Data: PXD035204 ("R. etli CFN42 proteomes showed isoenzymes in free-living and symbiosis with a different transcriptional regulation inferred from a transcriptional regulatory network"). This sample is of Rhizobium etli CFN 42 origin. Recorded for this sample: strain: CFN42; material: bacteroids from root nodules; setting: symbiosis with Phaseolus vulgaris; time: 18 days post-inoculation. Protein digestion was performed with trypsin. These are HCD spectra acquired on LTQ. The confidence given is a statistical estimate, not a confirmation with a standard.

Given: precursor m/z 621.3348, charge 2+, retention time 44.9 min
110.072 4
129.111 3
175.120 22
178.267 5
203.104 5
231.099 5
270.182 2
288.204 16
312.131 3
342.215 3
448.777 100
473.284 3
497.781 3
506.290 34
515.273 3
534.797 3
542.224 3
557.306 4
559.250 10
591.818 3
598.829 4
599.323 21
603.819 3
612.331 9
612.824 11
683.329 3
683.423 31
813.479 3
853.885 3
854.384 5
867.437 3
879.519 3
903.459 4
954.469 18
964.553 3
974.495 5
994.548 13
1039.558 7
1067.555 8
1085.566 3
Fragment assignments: y1 175.120 | y2 288.204 | y4 473.284 | y6 683.423 | y6++ 342.215 | y8++ 448.777 | y9++ 506.290 | b2 231.099 | b5 559.250 | b9 954.469 | b10 1067.555 | y8-NH3 879.519 | y9-NH3 994.548 | y9-NH3++ 497.781 | b5-NH3 542.224 | a2 203.104 | a10 1039.558 | parent-H2O++ 612.331 | parent-NH3++ 612.824
Rank 1: TQ[+0.9840]DGRPIANLR - confident, 98%
Mods: deamidation on Q2
Calculated monoisotopic mass: 1240.6524 Da
Matched intensity: 77%
Bonds covered: 6 of 10
Protein: Single-stranded DNA-binding protein (ssb, Q2K8E4)
Measured neutral mass: 1240.655 Da
Residues the ladder does not order: T1-Q2, G4-R5, P6-I7, A8-N9